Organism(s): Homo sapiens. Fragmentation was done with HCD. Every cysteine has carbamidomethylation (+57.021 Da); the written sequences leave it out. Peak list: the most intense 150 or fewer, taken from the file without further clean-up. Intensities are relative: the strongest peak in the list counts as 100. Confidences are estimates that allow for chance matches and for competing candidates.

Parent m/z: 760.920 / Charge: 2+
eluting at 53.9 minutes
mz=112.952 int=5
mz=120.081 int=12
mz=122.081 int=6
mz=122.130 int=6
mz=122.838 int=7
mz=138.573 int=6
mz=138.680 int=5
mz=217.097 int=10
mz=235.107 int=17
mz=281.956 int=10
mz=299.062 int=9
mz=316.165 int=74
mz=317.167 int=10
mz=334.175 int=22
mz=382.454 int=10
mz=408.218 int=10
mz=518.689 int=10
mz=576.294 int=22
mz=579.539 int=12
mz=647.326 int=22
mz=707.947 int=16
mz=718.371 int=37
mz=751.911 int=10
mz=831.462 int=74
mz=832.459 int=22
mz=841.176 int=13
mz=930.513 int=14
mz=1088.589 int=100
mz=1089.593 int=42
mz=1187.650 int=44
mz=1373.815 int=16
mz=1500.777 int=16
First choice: FSVVGTVLAATQAEK
Assignment confidence: confident
Formula: C68H113N17O22 | Monoisotopic mass: 1519.8246 Da | Intensity explained: 77% | Backbone bonds with an ion: 8 of 14 | Source protein: Zinc finger C2HC domain-containing protein 1C (ZC2HC1C, Q53FD0) | Species: Homo sapiens | Precursor neutral mass: 1519.825 Da
Fragment matches: 120.081 Imm-F | 217.097 b2-H2O | 235.107 b2 | 316.165 b3-H2O | 317.167 b3-H2O isotope | 334.175 b3 | 576.294 y5 | 647.326 y6 | 718.371 y7 | 751.911 parent-H2O++ | 831.462 y8 | 832.459 y8 isotope | 930.513 y9 | 1088.589 y11 | 1089.593 y11 isotope | 1187.650 y12